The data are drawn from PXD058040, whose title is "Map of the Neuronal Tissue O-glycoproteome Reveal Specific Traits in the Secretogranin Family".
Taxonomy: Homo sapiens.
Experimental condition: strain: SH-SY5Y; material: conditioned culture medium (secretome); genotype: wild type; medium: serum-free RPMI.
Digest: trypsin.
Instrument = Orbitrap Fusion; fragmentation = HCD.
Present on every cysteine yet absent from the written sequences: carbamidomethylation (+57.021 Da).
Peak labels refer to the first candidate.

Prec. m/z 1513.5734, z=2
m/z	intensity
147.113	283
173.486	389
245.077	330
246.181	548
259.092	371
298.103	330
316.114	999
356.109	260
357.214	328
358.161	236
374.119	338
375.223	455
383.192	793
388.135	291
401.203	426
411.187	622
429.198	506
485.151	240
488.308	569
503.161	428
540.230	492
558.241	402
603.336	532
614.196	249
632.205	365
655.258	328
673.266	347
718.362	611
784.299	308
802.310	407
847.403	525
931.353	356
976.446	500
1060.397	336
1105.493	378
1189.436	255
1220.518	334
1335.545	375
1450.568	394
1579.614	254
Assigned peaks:
ion	m/z
y1	147.11
y2	246.18
y3	375.22
y4	488.31
y5	603.34
y6	718.36
y7	847.40
y8	976.45
y9	1105.49
y10	1220.52
y11	1335.55
y12	1450.57
y13	1579.61
b2	245.08
b3	316.11
b4	429.20
b5	558.24
b6	673.27
b7	802.31
b8	931.35
b9	1060.40
b10	1189.44
y3-H2O	357.21
b3-H2O	298.10
b4-H2O	411.19
b5-H2O	540.23
b6-H2O	655.26
b7-H2O	784.30
a4	401.20
int EE	259.09
int EDE-H2O	356.11
int IED	358.16
int EDE	374.12
int EEE	388.14
int EDEE	503.16
What it could be: {"EN[Deamidated]AIEDEEEEEEEDDDEEEDDLEVK": "secure, 98%"}
PTMs: deamidation on N2
Elemental formula: C119H176N26O66
Share of listed intensity explained: 88%
Backbone bonds with an ion: 22 of 24
Protein's organism: Homo sapiens
Neutral mass: 3025.132 Da
Stretches of unproven order: E1-N2